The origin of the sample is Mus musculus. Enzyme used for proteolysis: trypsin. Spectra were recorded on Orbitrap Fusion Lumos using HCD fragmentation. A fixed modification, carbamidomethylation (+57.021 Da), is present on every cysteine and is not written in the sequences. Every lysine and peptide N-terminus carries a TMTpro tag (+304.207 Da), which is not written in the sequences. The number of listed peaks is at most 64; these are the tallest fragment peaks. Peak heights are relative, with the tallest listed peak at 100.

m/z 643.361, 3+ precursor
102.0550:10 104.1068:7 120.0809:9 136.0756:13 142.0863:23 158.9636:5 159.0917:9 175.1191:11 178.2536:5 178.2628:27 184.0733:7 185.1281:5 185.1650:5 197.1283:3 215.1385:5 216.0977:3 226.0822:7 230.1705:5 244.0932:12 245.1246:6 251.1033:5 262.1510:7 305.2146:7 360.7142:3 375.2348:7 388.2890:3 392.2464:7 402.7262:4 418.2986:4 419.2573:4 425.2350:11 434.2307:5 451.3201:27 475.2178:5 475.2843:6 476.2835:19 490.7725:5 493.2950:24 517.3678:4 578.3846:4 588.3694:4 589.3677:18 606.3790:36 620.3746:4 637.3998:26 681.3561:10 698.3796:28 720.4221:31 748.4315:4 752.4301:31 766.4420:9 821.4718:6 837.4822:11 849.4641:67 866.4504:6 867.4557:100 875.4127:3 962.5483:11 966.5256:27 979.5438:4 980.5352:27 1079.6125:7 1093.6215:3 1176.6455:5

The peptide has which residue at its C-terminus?
R (arginine).

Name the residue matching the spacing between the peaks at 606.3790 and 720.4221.
Between the peaks lies a gap of 114.0431, matching asparagine (N), for which the residue mass is 114.0429.

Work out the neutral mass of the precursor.
1927.061 Da, calculated as (m/z − 1.00728) × 3.

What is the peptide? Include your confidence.
STLNELVDYITISR
Confidence: very strong, 99%

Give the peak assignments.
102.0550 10 imm E
104.1068 7 unknown
120.0809 9 unknown
136.0756 13 imm Y
142.0863 23 unknown
158.9636 5 unknown
159.0917 9 unknown
175.1191 11 y1
178.2536 5 unknown
178.2628 27 unknown
184.0733 7 unknown
185.1281 5 unknown
185.1650 5 unknown
197.1283 3 internal-TL-18
215.1385 5 internal-TL
216.0977 3 internal-NE-28
226.0822 7 internal-NE-18
230.1705 5 unknown
244.0932 12 internal-NE
245.1246 6 y2-17
251.1033 5 unknown
262.1510 7 y2
305.2146 7 cleaved tag
360.7142 3 unknown
375.2348 7 y3
388.2890 3 unknown
392.2464 7 b1
402.7262 4 unknown
418.2986 4 unknown
419.2573 4 unknown
425.2350 11 unknown
434.2307 5 y7^2
451.3201 27 unknown
475.2178 5 unknown
475.2843 6 b2-18
476.2835 19 y4
490.7725 5 unknown
493.2950 24 b2
517.3678 4 unknown
578.3846 4 a3
588.3694 4 b3-18
589.3677 18 y5
606.3790 36 b3
620.3746 4 unknown
637.3998 26 unknown
681.3561 10 unknown
698.3796 28 unknown
720.4221 31 b4
748.4315 4 unknown
752.4301 31 y6
766.4420 9 unknown
821.4718 6 a5
837.4822 11 unknown
849.4641 67 b5
866.4504 6 unknown
867.4557 100 y7
875.4127 3 unknown
962.5483 11 b6
966.5256 27 y8
979.5438 4 unknown
980.5352 27 unknown
1079.6125 7 y9
1093.6215 3 unknown
1176.6455 5 b8

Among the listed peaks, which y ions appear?
y1, y2, y3, y4, y5, y6, y7, y8 and y9.

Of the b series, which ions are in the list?
b1, b2, b3, b4, b5, b6 and b8.

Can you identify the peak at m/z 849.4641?
m/z 849.4641 is identified as b5, representing the first 5 residues (STLNE), charge 1+.

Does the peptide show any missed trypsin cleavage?
None.